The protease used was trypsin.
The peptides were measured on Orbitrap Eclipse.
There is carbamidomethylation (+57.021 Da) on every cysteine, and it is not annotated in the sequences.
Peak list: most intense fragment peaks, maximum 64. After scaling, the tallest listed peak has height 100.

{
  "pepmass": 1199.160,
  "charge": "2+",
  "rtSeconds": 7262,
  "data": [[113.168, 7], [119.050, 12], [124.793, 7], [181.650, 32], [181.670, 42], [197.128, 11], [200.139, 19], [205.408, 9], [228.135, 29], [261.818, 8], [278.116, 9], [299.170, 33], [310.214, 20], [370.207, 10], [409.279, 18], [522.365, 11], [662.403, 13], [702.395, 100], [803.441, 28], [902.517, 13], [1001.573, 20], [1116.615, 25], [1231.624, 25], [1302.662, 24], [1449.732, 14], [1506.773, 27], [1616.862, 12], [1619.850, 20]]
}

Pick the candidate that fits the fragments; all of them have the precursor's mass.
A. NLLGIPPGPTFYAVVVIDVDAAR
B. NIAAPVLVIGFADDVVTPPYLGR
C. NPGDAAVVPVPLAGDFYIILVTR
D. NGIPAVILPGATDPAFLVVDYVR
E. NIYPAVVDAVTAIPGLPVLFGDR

B. Count of matched b and y ions: 1 for A, 13 for B, 0 for C, 1 for D and 2 for E.

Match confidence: 99%
Peak assignments: y6 702.395, y7 +T 803.441, y8 +V 902.517, y9 +V 1001.573, y10 +D 1116.615, y11 +D 1231.624, y12 +A 1302.662, y13 +F 1449.732, y14 +G 1506.773, y15 +I 1619.850, b2 +NI 228.135, b3 +A 299.170, b4 +A 370.207, a2 200.139, internal PV 197.128, internal PVL 310.214, internal PVLV 409.279, internal PVLVI 522.365